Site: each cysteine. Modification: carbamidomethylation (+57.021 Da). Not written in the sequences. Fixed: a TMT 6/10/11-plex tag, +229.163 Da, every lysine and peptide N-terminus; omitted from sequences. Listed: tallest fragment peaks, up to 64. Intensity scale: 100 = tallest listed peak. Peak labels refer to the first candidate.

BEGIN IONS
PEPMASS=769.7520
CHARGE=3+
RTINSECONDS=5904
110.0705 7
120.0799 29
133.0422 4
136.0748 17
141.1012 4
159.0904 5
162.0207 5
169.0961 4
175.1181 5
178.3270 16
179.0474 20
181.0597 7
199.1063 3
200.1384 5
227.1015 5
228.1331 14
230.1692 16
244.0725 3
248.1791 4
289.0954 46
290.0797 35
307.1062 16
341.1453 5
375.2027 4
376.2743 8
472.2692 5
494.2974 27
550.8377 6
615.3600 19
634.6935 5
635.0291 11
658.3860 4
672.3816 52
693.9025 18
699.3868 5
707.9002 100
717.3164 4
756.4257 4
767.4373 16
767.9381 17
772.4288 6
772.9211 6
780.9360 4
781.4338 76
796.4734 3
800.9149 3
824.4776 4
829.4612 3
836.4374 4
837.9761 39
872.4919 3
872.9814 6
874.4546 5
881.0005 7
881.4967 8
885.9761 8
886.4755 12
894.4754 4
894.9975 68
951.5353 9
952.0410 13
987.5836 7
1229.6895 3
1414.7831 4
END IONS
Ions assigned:
m/z 707.9002: b9^2+
m/z 781.4338: b10^2+
m/z 894.9975: b12^2+
m/z 672.3816: b8^2+
m/z 289.0954: y2-18
m/z 837.9761: b11^2+
m/z 290.0797: y2-17
m/z 120.0799: Imm-F
m/z 494.2974: b5^2+
m/z 179.0474: y1
m/z 615.3600: b7^2+
m/z 307.1062: y2
m/z 230.1692: whole tag
m/z 228.1331: LN internal
m/z 952.0410: b13^2+ M+1
m/z 886.4755: b12-17^2+
m/z 951.5353: b13^2+
m/z 987.5836: b5
m/z 772.4288: b10-18^2+
m/z 772.9211: b10-17^2+
m/z 550.8377: b6^2+
m/z 699.3868: b9-17^2+
m/z 200.1384: LN-28 internal
m/z 133.0422: Imm-C(cam)
m/z 375.2027: FLN internal
m/z 1414.7831: b9
m/z 829.4612: b11-17^2+
Candidate: EVKGDLENAFLNLVQC (confidence 99%)
Modified residues: only the fixed ones; Calculated mass: 2306.2346 Da; Intensity explained: 72%; Backbone bonds with an ion: 11 of 15; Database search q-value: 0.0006; Organism: Homo sapiens; Measured neutral mass: 2306.234 Da

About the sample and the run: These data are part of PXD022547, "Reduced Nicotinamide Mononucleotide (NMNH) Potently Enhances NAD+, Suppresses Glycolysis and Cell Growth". Sample organism: Homo sapiens. The sample: material: cultured cells. Protease for the digest: trypsin. MS instrument: Orbitrap Fusion Lumos | fragmentation: HCD.